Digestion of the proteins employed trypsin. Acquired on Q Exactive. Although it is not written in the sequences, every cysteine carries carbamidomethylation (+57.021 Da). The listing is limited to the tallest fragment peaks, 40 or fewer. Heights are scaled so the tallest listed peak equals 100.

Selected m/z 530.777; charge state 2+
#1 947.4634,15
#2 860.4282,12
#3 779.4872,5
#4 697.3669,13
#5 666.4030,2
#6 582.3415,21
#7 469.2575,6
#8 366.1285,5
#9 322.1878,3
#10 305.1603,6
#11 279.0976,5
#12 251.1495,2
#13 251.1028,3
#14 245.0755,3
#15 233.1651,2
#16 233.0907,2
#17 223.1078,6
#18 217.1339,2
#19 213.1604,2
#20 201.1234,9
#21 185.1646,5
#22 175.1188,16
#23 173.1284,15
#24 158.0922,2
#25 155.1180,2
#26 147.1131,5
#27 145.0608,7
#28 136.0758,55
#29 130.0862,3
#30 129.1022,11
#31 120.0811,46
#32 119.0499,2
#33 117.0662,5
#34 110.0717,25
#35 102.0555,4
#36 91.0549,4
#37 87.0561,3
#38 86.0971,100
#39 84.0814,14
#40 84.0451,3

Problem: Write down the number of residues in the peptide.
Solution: It has 8 residues.

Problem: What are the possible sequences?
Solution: LSYDLFFR
Estimated confidence: almost certain, 99%

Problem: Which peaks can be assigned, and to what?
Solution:
| m/z | ion |
|---|---|
| 86.0971 | immonium L/I |
| 120.0811 | immonium F |
| 136.0758 | immonium Y |
| 158.0922 | y1-NH3 |
| 173.1284 | a2 |
| 175.1188 | y1 |
| 201.1234 | b2 |
| 223.1078 | SY-CO internal |
| 233.0907 | SY-H2O internal |
| 251.1028 | SY internal |
| 279.0976 | YD internal |
| 305.1603 | y2-NH3 |
| 322.1878 | y2 |
| 366.1285 | SYD internal |
| 469.2575 | y3 |
| 582.3415 | y4 |
| 697.3669 | y5 |
| 860.4282 | y6 |
| 947.4634 | y7 |